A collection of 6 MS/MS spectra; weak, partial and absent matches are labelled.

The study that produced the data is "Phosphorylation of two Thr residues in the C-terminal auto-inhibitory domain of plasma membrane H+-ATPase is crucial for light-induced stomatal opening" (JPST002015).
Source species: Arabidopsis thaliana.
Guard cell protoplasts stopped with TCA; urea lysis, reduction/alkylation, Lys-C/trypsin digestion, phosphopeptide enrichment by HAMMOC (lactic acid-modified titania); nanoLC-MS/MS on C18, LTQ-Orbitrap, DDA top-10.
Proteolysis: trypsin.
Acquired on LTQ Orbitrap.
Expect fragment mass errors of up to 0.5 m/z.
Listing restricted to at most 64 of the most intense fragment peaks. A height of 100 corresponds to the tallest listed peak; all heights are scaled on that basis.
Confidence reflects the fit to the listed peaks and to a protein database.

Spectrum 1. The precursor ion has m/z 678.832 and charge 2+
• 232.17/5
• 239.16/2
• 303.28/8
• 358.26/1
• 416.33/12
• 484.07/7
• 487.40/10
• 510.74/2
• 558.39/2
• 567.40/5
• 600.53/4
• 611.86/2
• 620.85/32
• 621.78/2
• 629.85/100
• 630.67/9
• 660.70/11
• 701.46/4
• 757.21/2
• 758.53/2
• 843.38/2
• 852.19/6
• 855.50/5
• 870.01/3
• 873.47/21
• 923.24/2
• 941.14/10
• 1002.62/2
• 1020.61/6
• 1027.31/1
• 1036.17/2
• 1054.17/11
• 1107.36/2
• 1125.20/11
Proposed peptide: unassigned

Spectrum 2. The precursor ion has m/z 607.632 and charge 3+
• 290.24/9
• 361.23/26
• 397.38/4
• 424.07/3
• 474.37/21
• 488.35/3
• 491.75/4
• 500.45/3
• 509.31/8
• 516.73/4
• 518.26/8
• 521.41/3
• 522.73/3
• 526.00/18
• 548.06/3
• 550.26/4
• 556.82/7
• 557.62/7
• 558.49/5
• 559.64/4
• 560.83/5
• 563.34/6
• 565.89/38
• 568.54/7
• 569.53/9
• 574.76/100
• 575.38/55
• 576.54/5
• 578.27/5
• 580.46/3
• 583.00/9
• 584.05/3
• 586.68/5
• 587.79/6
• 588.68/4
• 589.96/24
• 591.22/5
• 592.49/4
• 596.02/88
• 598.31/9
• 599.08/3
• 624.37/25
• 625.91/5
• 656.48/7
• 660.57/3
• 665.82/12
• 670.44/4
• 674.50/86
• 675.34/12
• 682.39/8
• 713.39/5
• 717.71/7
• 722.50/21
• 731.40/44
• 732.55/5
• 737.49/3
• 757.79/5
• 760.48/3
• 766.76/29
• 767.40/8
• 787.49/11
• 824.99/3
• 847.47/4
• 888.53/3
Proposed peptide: unknown

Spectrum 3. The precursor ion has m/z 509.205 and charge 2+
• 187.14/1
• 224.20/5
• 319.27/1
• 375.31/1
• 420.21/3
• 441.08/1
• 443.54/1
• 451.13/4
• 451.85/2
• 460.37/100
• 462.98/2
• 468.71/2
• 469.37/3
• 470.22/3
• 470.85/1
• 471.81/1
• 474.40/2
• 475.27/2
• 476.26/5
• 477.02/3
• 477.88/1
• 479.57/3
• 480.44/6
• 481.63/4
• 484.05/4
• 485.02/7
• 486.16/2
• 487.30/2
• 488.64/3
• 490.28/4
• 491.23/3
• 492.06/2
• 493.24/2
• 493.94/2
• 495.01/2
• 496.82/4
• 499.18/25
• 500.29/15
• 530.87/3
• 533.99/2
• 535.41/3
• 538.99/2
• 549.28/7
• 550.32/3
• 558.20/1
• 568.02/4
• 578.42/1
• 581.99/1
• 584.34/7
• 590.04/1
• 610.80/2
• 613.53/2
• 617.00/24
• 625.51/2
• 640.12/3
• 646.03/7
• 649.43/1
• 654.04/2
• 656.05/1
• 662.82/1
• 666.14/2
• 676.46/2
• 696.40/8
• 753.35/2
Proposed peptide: S[Phospho]PGFETGSR [fair]
Identified fragments:
224.20	b_3-H3PO4
420.21	y_4
451.13	b_4-H2O
460.37	precursor-H3PO4++
469.37	b_4
549.28	y_5
550.32	y_5 iso1
696.40	y_6
753.35	y_7

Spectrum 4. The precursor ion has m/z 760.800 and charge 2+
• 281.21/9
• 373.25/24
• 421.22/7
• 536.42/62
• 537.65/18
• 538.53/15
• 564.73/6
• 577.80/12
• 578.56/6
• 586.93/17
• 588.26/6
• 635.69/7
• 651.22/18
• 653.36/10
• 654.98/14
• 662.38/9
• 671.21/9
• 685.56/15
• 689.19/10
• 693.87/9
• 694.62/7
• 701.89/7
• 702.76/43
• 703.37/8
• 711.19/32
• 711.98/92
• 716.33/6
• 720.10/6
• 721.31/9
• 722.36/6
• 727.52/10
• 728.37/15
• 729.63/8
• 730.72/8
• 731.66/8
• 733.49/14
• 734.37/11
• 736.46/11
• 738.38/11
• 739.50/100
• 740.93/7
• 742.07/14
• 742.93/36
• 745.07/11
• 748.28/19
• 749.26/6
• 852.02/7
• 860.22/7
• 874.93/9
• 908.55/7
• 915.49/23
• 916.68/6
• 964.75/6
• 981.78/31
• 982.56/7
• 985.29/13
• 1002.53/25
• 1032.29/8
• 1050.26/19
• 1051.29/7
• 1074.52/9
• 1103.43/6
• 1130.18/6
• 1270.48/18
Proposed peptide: SYS[Phospho]TSYTDYPTR [good]; or SYST[Phospho]SYTDYPTR [speculative]
Identified fragments (top candidate):
373.25	y_3
421.22	b_4-H3PO4
536.42	y_4
586.93	y_10-H3PO4++
588.26	b_5-H2O
635.69	y_10++
651.22	y_5
671.21	b_6-H3PO4
711.98	precursor-H3PO4++
915.49	y_7
916.68	y_7 iso1
985.29	b_8
1002.53	y_8
1103.43	y_9
1270.48	y_10

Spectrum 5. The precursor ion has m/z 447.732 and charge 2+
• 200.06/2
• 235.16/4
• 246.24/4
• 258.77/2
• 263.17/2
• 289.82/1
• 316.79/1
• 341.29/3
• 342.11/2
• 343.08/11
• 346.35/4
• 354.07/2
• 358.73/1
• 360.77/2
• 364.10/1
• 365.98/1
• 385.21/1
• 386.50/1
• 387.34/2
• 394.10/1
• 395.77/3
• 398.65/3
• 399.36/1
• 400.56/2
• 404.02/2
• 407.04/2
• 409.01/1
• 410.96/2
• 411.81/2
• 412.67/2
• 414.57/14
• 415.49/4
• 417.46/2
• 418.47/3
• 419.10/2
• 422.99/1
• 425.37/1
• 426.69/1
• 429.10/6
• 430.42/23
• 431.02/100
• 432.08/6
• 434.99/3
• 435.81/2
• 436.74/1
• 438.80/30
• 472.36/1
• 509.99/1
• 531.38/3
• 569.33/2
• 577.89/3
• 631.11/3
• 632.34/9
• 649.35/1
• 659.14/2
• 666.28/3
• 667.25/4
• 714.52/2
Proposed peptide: DFTVADVK [fair]
Identified fragments:
235.16	a_2
246.24	y_2
263.17	b_2
343.08	y_3-H2O
346.35	b_3-H2O
438.80	precursor-H2O++
531.38	y_5
632.34	y_6

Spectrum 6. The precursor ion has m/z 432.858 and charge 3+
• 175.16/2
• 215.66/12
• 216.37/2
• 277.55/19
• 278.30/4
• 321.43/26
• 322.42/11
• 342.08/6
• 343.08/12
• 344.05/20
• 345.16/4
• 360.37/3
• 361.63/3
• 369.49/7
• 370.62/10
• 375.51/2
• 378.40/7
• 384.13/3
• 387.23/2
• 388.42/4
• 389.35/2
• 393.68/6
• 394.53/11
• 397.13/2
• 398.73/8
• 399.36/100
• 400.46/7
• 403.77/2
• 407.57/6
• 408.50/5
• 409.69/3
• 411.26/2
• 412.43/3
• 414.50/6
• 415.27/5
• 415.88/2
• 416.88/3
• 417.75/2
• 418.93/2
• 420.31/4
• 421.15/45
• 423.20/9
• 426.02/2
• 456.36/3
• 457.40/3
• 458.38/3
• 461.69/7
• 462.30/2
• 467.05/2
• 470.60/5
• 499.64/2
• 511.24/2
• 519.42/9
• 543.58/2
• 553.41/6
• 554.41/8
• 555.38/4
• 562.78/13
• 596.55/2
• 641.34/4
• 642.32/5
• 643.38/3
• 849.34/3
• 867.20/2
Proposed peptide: DGSDS[Phospho]PIDVRR [fair]
Identified fragments:
215.66	y_3++
343.08	y_9-H3PO4+++
378.40	y_6++
394.53	y_10+++
461.69	y_7++
519.42	y_8++
562.78	y_9++
867.20	b_8